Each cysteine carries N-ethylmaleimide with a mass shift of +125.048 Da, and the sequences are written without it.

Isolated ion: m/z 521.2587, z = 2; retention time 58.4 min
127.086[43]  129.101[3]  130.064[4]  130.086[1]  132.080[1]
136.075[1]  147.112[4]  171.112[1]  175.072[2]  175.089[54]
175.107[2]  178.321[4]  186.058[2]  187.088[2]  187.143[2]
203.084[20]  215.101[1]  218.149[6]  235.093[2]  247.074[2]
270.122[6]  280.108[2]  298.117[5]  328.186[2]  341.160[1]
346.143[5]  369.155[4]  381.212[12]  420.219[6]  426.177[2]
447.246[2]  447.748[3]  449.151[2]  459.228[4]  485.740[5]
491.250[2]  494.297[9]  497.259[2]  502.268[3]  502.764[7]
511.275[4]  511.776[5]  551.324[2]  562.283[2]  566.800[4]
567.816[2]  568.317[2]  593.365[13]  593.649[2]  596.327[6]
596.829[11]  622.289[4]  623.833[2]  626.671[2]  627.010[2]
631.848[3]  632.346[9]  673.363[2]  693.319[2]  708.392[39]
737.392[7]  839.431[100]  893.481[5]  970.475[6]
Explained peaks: 839.43 (y_7), 175.09 (a_2), 708.39 (y_6), 203.08 (b_2), 593.37 (y_5), 381.21 (y_3), 494.30 (y_4), 218.15 (y_2), 970.48 (y_8), 420.22 (y_7^2+), 346.14 (internal-MDV), 485.74 (y_8^2+), 459.23 (internal-MDVL), 147.11 (y_1), 129.10 (y_1-H2O), 247.07 (internal-MD), 328.19 (internal-DVL), 491.25 (internal-DVLY), 449.15 (b_4), 215.10 (internal-DV), 130.09 (y_1-NH3), 136.08 (Imm-Y)
Best hit: AMMDVLYAK, probability 99%
Chemical formula: C46H76N10O13S2
Calculated monoisotopic mass: 1040.5035 Da
Matched intensity: 63%
Residues whose order the peaks leave open: none

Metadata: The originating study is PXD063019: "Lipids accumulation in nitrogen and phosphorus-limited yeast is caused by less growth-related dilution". Species listed for the study: Yarrowia lipolytica and Rhodotorula toruloides. Enzymatic digestion was performed using trypsin. Fragmentation used: HCD.